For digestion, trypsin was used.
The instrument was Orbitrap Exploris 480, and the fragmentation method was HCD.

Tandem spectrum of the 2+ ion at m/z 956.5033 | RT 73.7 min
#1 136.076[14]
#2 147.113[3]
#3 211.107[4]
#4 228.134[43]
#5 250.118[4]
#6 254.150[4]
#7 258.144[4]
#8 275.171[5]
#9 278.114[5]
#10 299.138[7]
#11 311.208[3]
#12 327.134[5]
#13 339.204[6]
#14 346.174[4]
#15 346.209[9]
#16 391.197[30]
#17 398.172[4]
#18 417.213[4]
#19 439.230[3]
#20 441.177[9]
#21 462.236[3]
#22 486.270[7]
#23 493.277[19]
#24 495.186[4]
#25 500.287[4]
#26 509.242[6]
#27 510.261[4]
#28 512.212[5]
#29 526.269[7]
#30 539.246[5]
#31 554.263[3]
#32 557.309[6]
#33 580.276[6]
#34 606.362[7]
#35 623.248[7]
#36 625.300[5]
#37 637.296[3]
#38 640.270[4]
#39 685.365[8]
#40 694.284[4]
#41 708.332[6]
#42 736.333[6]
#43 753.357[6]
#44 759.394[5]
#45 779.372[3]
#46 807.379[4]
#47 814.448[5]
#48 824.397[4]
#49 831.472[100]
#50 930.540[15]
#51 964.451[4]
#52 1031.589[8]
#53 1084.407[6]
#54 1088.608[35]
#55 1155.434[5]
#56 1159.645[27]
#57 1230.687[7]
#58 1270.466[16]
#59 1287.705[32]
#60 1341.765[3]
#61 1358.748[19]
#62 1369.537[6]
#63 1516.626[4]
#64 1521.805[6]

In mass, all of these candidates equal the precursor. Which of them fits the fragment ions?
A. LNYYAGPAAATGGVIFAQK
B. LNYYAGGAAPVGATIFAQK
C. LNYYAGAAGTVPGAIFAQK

Choose C, LNYYAGAAGTVPGAIFAQK. For the b and y ions, the match counts are 14 for A, 14 for B and 20 for C.

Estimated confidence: 99%
Labelled peaks: 147.113 = y_1 +K; 275.171 = y_2 +Q; 346.209 = y_3 +A; 493.277 = y_4 +F; 606.362 = y_5 +I; 831.472 = y_8 +PGA; 930.540 = y_9 +V; 1031.589 = y_10 +T; 1088.608 = y_11 +G; 1159.645 = y_12 +A; 1230.687 = y_13 +A; 1287.705 = y_14 +G; 1358.748 = y_15 +A; 1521.805 = y_16 +Y; 228.134 = b_2 +LN; 391.197 = b_3 +Y; 554.263 = b_4 +Y; 625.300 = b_5 +A; 753.357 = b_7 +GA; 824.397 = b_8 +A; 258.144 = y_2-NH3; 814.448 = y_8-NH3; 211.107 = b_2-NH3; 736.333 = b_7-NH3; 964.451 = b_10-H2O; 526.269 = a_4; 250.118 = int NY-CO; 254.150 = int VPG; 278.114 = int NY; 299.138 = int YY-CO; 327.134 = int YY; 339.204 = int PGAI; 398.172 = int YYA; 441.177 = int NYY; 486.270 = int PGAIF; 512.212 = int NYYA; 557.309 = int PGAIFA; 136.076 = immonium Y